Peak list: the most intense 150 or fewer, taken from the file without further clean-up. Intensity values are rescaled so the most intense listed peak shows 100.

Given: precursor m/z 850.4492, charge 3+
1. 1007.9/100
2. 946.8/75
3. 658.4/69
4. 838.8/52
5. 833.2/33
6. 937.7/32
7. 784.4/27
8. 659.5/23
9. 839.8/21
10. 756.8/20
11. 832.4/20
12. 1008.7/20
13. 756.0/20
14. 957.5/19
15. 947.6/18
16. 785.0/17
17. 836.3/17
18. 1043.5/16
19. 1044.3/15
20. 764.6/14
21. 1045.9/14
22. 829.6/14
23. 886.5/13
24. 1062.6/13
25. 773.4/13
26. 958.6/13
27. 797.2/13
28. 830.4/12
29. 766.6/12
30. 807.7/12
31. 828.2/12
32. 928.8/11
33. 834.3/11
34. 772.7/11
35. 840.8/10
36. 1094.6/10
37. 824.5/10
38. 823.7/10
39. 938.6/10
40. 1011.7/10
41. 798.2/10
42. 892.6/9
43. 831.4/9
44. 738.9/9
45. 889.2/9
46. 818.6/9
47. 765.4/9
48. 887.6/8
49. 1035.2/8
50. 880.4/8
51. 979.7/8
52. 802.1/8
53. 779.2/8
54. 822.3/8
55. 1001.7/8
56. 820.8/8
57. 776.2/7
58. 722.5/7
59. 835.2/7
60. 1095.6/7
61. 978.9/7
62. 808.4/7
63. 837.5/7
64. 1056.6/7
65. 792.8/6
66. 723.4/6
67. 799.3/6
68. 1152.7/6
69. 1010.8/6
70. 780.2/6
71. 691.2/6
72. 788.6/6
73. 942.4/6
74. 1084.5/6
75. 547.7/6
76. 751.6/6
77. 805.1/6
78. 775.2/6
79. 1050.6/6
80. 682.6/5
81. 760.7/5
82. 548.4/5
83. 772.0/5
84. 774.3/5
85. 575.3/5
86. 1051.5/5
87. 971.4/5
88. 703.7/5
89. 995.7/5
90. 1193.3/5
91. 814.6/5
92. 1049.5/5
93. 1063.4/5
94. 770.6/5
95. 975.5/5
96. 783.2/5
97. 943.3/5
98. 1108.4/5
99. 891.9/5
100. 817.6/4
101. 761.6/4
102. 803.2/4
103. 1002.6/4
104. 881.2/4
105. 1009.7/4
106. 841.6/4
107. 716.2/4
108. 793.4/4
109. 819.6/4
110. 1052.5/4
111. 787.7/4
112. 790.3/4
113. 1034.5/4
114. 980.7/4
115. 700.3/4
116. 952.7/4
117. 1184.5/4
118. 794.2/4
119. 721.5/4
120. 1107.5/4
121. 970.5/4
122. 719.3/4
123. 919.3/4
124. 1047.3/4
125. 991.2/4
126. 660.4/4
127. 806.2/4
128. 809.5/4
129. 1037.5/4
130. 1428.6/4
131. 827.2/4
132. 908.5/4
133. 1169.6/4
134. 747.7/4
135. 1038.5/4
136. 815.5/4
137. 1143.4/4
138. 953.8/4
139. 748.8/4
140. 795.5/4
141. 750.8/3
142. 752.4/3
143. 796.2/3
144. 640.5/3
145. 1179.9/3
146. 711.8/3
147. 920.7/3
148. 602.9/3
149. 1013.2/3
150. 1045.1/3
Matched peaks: y6 at 658.4; y7 +D at 773.4; y8 +L at 886.5; y9 +A at 957.5; y10 +H at 1094.6; y19^2+ at 1043.5; y21^3+ +TK at 772.7; b7 at 808.4; b10 +FTL at 1169.6; b14^2+ at 797.2; b15^2+ +A at 832.4; b16^2+ +L at 889.2; b17^2+ +D at 946.8; y6 iso1 at 659.5; y7 iso1 at 774.3; b7 iso1 at 809.5; y8 iso1 at 887.6; y9 iso1 at 958.6; y10 iso1 at 1095.6
Proposed sequence: FSTKENTFTLGTQHALDPLTTVK
Match confidence: almost certain, 99%
Mods: none; Molecular formula: C114H181N29O37; Calculated mass: 2548.3173 Da; Mass error: +3.3 ppm; Backbone bonds with an ion: 9 of 22; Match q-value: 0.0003; Species: Pisum sativum; Neutral mass: 2548.326 Da; Order taken from the database: F1-S2, T3-K4, E5-T7, F8-L10, G11-Q13, P18-K23

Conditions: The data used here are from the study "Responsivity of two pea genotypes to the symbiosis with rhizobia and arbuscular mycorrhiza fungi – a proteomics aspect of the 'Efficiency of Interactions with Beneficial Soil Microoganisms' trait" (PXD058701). Organism of origin: Lathyrus oleraceus. Recorded for this sample: strain: k-3358 (low responsive); material: root; treatment: non-inoculated control; time: 4 weeks growth; medium: non-sterile soil. Peptides were produced with trypsin as the protease. Data were collected with CID fragmentation on LTQ Orbitrap. The fragment scans are low resolution (about ±0.5 m/z).